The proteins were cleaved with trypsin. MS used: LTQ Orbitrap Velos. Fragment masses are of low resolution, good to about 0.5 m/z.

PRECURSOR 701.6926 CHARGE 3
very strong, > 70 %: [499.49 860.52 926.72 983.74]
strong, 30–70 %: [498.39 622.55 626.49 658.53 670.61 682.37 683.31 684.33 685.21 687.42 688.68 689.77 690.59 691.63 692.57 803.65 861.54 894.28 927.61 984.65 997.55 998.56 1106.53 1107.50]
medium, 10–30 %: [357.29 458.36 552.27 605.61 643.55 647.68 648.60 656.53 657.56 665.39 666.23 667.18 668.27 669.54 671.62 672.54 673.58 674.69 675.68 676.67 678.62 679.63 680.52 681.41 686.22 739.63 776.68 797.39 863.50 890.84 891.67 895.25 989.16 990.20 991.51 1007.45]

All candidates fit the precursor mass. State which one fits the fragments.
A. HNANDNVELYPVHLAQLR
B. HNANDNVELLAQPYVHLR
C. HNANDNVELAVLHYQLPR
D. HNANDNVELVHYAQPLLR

D (HNANDNVELVHYAQPLLR). Matched fragment ions of the b and y series: 10 for A, 11 for B, 11 for C and 19 for D.

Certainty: 0.99
Fragment annotation: 498.39 -> y(4)+, 626.49 -> y(5)+, 860.52 -> y(7)+, 997.55 -> y(8)+, 499.49 -> y(8)++, 605.61 -> y(10)++, 776.68 -> y(13)++, 890.84 -> y(15)++, 926.72 -> y(16)++, 983.74 -> y(17)++, 552.27 -> b(5)+, 666.23 -> b(6)+, 894.28 -> b(8)+, 1007.45 -> b(9)+, 1106.53 -> b(10)+, 622.55 -> b(11)++, 739.63 -> b(13)++, 803.65 -> b(14)++, 861.54 -> y(7)+ isotope, 895.25 -> b(8)+ isotope, 998.56 -> y(8)+ isotope, 1107.50 -> b(10)+ isotope